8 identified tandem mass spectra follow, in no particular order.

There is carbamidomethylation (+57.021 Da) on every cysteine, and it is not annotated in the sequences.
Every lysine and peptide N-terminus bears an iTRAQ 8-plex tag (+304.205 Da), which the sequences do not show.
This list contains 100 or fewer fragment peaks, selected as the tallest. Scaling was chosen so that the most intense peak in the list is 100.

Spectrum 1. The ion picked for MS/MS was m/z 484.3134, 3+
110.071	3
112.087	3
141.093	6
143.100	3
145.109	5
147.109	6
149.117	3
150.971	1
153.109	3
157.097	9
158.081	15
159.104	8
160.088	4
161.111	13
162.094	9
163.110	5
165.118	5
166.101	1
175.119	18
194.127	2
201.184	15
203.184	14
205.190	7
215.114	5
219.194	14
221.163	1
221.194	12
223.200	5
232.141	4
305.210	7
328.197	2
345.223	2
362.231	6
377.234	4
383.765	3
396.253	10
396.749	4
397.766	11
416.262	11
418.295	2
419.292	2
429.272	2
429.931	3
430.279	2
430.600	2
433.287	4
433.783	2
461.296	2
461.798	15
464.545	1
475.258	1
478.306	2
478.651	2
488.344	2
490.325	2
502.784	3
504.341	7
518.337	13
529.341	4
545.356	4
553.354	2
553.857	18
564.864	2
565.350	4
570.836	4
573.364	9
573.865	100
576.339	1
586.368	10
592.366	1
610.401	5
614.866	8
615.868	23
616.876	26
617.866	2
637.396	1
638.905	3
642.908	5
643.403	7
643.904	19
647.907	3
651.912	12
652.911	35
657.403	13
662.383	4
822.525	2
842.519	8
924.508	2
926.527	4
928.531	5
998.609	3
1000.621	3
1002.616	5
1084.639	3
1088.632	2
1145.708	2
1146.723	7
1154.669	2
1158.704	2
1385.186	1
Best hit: GKAGIALGR
ID confidence: 0.99
Not ruled out: none in contention
Monoisotopic mass: 1449.9241 Da
Intensity explained: 23%
Taxon: Phaeodactylum tricornutum
Annotated peaks: y1 = 175.119; b6++ = 553.857; b4++ = 461.798; y7 = 657.403; b5++ = 518.337; y4 = 416.262; b2++ = 397.766; y6 = 586.368; tag ion = 305.210; b1 = 362.231; y2-NH3 = 215.114; b7++ = 610.401; y8++ = 545.356; b3++ = 433.287; y5 = 529.341; y2 = 232.141; R-NH3 immonium = 112.087; b8++ = 638.905; y3-NH3 = 328.197; y3 = 345.223; precursor-H2O+++ = 478.306

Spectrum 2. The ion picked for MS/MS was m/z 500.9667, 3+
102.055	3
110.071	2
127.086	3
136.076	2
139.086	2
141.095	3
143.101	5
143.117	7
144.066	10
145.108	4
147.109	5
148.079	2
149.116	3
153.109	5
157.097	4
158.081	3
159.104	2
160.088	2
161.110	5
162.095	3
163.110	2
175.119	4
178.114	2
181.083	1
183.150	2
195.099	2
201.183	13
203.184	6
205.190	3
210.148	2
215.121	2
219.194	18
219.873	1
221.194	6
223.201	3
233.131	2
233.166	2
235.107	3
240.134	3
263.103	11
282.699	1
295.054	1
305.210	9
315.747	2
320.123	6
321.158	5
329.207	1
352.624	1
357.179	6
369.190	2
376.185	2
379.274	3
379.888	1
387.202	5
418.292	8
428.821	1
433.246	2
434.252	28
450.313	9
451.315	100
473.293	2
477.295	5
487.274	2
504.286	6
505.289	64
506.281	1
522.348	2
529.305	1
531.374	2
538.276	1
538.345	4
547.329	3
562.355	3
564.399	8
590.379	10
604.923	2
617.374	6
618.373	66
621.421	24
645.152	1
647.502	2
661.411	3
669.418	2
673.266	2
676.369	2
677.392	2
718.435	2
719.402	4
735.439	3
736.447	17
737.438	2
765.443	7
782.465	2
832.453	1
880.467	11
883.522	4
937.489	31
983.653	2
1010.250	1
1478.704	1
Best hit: EALFDGIK
ID confidence: 0.99
Not ruled out: none in contention
Monoisotopic mass: 1499.8809 Da
Intensity explained: 61%
Taxon: Phaeodactylum tricornutum
Annotated peaks: y1 = 451.315; b3 = 618.373; b2 = 505.289; b6 = 937.489; b1 = 434.252; y3 = 621.421; y4 = 736.447; b5 = 880.467; internal FD = 263.103; a3 = 590.379; tag ion = 305.210; y2 = 564.399; b4 = 765.443; internal FDG = 320.123; a2 = 477.295; y5 = 883.522; E immonium = 102.055; internal FD-CO = 235.107; y4-H2O = 718.435; internal LFD = 376.185; b2-H2O = 487.274

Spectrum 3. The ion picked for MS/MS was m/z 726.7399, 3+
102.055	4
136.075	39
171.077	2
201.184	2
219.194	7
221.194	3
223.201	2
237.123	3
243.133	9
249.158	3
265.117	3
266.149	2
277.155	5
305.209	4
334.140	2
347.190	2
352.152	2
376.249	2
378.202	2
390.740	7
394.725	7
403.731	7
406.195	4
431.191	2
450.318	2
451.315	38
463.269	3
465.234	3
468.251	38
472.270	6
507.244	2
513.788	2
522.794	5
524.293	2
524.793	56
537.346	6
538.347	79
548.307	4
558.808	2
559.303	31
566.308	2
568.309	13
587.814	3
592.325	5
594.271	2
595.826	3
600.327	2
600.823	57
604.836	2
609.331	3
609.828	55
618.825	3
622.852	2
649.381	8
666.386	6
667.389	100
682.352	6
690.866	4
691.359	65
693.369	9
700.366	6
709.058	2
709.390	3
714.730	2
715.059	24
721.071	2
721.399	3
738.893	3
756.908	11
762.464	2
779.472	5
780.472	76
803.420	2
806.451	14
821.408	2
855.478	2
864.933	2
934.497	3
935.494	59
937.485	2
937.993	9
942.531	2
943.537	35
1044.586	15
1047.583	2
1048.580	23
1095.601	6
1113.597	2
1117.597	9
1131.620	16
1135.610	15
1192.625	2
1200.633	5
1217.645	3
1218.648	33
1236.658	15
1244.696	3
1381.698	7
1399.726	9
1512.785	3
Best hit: ASQTLELSTYLESK
ID confidence: 0.99
Not ruled out: none in contention
Monoisotopic mass: 2177.2041 Da
Intensity explained: 45%
Annotated peaks: y3 = 667.389; y2 = 538.347; y4 = 780.472; Y immonium = 136.075; y1 = 451.315; y5 = 943.537; b9-NH3 = 1218.648; y7 = 1131.620; y6 = 1044.586; b8-NH3 = 1117.597; internal LE = 243.133; y3-H2O = 649.381; y4++ = 390.740; b10-NH3 = 1381.698; y5++ = 472.270; y6++ = 522.794; internal YL = 277.155; tag ion = 305.209; E immonium = 102.055; internal YLE = 406.195; internal TY = 265.117; internal LSTY = 465.234; internal TY-CO = 237.123; internal YL-CO = 249.158; y5-H2O++ = 463.269; y8 = 1244.696; b1 = 376.249; y4-H2O = 762.464; y7++ = 566.308; internal TYL = 378.202; internal TYLE = 507.244; y6-H2O++ = 513.788; y8++ = 622.852; y7-H2O = 1113.597; b7 = 1047.583

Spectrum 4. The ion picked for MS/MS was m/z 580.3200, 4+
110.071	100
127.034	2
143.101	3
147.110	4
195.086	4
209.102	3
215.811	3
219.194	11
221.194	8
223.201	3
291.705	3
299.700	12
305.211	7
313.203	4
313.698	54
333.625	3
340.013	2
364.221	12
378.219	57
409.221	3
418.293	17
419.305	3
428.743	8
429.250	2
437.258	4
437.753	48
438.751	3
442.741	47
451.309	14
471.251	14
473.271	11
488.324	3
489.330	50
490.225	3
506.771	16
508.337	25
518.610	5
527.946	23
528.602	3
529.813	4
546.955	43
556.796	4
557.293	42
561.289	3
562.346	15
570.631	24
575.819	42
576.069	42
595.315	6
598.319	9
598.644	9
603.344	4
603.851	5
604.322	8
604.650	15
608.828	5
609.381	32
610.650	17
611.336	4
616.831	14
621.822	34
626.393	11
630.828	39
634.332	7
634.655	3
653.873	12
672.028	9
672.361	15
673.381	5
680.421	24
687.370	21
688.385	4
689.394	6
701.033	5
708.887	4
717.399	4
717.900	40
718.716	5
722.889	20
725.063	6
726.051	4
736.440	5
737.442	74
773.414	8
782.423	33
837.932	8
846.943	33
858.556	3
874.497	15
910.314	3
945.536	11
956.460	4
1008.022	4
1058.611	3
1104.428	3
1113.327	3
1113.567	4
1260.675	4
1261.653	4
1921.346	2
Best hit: IAHEEGATFIAHGATGK
ID confidence: 0.99
Not ruled out: none in contention
Monoisotopic mass: 2317.2640 Da
Intensity explained: 81%
Taxon: Phaeodactylum tricornutum
Annotated peaks: H immonium = 110.071; y5 = 737.442; b4++ = 378.219; b3++ = 313.698; b2 = 489.330; y6++ = 437.753; b5++ = 442.741; b13+++ = 546.955; b8++ = 557.293; precursor-NH3++++ = 576.069; precursor-H2O++++ = 575.819; y12++ = 717.900; b9++ = 630.828; b9-H2O++ = 621.822; y14++ = 846.943; y13++ = 782.423; y3 = 609.381; y2 = 508.337; y4 = 680.421; b14+++ = 570.631; b12+++ = 527.946; b10++ = 687.370; b11++ = 722.889; b1 = 418.293; y15+++ = 610.650; b7++ = 506.771; y6 = 874.497; b6++ = 471.251; y1 = 451.309; y10++ = 653.873; b3 = 626.393; y7 = 945.536; y7++ = 473.271; y14-H2O++ = 837.932; y6-H2O++ = 428.743; y13-H2O++ = 773.414; b15+++ = 604.322; y16+++ = 634.332; tag ion = 305.211; y11++ = 689.394; y9++ M+1 = 603.851; y9++ = 603.344; y8++ = 529.813; internal HG = 195.086; b8 = 1113.567; y12-H2O++ = 708.887; y8 = 1058.611; internal AH = 209.102

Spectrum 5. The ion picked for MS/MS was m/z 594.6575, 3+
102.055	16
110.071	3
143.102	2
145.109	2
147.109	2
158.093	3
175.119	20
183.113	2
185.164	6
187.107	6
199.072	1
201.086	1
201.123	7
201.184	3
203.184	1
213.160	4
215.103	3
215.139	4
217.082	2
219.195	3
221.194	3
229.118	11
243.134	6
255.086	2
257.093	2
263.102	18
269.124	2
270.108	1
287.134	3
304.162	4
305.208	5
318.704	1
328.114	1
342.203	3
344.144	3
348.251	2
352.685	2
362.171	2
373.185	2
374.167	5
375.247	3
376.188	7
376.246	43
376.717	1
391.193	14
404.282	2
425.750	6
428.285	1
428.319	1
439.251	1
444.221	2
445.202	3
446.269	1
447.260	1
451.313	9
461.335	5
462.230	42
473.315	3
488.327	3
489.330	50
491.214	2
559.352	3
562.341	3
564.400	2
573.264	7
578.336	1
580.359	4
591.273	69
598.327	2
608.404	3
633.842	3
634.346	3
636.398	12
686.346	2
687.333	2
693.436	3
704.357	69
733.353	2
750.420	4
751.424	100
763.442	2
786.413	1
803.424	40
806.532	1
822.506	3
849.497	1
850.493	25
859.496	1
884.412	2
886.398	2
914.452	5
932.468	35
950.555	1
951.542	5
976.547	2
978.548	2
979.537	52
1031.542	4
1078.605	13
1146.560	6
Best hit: AIFDVEVLEASER
ID confidence: 0.99
Not ruled out: none in contention
Monoisotopic mass: 1780.9514 Da
Intensity explained: 87%
Taxon: Phaeodactylum tricornutum
Annotated peaks: b4 = 751.424; y6 = 704.357; y5 = 591.273; b6 = 979.537; b2 = 489.330; b1 = 376.246; y4 = 462.230; y7 = 803.424; y8 = 932.468; b5 = 850.493; y1 = 175.119; internal FD = 263.102; E immonium = 102.055; y3 = 391.193; b7 = 1078.605; b3 = 636.398; internal VE = 229.118; internal VE-CO = 201.123; y5-H2O = 573.264; internal IFD = 376.188; internal LE = 243.134; internal DV-CO = 187.107; y10 = 1146.560; internal VL-CO = 185.164; y3-NH3 = 374.167; a2 = 461.335; y8-H2O = 914.452; a6 = 951.542; internal LE-CO = 215.139; y9 = 1031.542; internal VL = 213.160; y2 = 304.162; internal DV = 215.103; a5 = 822.506; y1-NH3 = 158.093; internal EVL = 342.203; internal DVE = 344.144; y2-NH3 = 287.134; y4-NH3 = 445.202; a3 = 608.404; internal FDV = 362.171; y4-H2O = 444.221; y6++ = 352.685; y6-H2O = 686.346; internal FDVE = 491.214; y6-NH3 = 687.333; internal SE = 217.082; a1 = 348.251; y3-H2O = 373.185; internal EA = 201.086; internal SE-H2O = 199.072

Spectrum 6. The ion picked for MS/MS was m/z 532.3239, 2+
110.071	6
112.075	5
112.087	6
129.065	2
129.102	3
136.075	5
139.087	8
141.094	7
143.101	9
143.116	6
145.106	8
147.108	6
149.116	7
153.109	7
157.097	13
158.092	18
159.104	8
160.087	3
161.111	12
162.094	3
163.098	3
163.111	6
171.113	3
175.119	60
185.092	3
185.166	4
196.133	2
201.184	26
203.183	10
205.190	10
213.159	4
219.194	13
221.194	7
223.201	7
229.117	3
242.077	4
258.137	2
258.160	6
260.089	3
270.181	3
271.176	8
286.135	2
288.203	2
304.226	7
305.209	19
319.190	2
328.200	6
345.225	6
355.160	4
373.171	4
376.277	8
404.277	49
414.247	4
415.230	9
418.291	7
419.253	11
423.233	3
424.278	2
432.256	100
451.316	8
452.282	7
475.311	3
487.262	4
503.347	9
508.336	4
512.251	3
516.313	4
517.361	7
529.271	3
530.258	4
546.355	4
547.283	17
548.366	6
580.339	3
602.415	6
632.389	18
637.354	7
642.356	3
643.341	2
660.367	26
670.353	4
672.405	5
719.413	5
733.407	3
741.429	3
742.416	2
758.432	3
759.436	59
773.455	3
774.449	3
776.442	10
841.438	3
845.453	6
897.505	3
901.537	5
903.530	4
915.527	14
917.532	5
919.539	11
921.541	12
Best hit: VLDSGLR
ID confidence: 0.99
Not ruled out: none in contention
Monoisotopic mass: 1062.6340 Da
Intensity explained: 44%
Taxon: Phaeodactylum tricornutum
Annotated peaks: y4 = 432.256; y1 = 175.119; b1 = 404.277; y6 = 660.367; b3 = 632.389; y1-NH3 = 158.092; y5 = 547.283; b5 = 776.442; y4-NH3 = 415.230; y2-NH3 = 271.176; b2 = 517.361; R-NH3 immonium = 112.087; internal GL-CO = 143.116; y3 = 345.225; y3-NH3 = 328.200; b4 = 719.413; y5-NH3 = 530.258; internal LDSG = 373.171; y4-H2O = 414.247; internal DSG-H2O = 242.077; internal GL = 171.113; b5-H2O = 758.432; internal DSG = 260.089; y6-H2O = 642.356; y5-H2O = 529.271; internal LD = 229.117; y2 = 288.203; y6-NH3 = 643.341

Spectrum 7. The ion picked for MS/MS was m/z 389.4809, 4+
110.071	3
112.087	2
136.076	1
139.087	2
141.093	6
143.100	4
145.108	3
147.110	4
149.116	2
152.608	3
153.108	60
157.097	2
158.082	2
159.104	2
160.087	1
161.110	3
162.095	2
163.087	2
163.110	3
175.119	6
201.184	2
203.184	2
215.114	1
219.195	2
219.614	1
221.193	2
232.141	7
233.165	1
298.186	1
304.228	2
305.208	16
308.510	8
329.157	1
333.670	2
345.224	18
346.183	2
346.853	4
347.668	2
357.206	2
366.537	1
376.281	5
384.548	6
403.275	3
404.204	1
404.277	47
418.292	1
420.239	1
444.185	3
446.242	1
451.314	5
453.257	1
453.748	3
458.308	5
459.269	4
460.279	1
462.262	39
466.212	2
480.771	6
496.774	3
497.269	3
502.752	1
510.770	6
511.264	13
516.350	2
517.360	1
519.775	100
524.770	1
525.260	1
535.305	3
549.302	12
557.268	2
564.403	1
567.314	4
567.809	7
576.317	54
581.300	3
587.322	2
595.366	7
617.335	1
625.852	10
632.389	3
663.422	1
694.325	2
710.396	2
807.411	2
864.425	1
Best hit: VIDGRDHLLGR
ID confidence: 0.99
Not ruled out: none in contention
Monoisotopic mass: 1553.8945 Da
Intensity explained: 66%
Taxon: Phaeodactylum tricornutum
Annotated peaks: y9++ = 519.775; y10++ = 576.317; b1 = 404.277; y8++ = 462.262; y3 = 345.224; y9-NH3++ = 511.264; b7++ = 549.302; y8+++ = 308.510; y5 = 595.366; y2 = 232.141; y10-NH3++ = 567.809; y10+++ = 384.548; y9-H2O++ = 510.770; y1 = 175.119; b6++ = 480.771; a1 = 376.281; y4 = 458.308; y9+++ = 346.853; y10-H2O++ = 567.314; internal DGRD = 444.185; b3 = 632.389; H immonium = 110.071; y8-NH3++ = 453.748; y6 = 710.396; R-NH3 immonium = 112.087; internal GRDH = 466.212; b2 = 517.360; y2-NH3 = 215.114; b7+++ = 366.537; y8-H2O++ = 453.257; internal DGR = 329.157; y5++ = 298.186

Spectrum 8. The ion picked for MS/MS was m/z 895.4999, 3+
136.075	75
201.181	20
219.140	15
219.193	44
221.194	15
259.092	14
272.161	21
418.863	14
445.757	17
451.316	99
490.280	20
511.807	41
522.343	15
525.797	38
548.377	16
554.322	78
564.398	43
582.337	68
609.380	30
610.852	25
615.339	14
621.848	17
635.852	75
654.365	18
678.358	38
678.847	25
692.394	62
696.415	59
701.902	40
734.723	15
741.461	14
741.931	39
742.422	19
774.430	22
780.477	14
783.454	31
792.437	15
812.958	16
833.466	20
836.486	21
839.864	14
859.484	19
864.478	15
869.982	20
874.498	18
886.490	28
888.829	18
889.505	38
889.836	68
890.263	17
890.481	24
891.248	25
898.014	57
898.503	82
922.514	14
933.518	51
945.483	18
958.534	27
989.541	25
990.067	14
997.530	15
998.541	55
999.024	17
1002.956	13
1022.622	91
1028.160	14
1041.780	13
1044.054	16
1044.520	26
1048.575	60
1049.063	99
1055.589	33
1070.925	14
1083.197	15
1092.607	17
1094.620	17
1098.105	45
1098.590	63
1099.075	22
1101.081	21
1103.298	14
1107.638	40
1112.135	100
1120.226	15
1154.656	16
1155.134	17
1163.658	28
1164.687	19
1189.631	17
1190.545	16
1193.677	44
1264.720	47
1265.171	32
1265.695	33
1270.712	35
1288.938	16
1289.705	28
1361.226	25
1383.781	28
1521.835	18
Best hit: FLAGSAAGAIGSIAGNPFDVLK
ID confidence: 0.90
Not ruled out: none in contention
Monoisotopic mass: 2683.5159 Da
Intensity explained: 19%
Taxon: Phaeodactylum tricornutum
Annotated peaks: y1 = 451.316; y6 = 1022.622; precursor-NH3+++ = 889.836; y9 = 1264.720; y8 = 1193.677; y2 = 564.398; y6++ = 511.807; precursor-H2O+++ = 889.505; b12-H2O = 1289.705; b10 = 1163.658; b6-H2O = 833.466; y12 = 1521.835; b7 = 922.514

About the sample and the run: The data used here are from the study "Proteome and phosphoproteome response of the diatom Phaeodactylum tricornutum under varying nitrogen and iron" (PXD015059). The material is from Phaeodactylum tricornutum. For digestion, trypsin was used. Which instrument? LTQ Orbitrap Velos.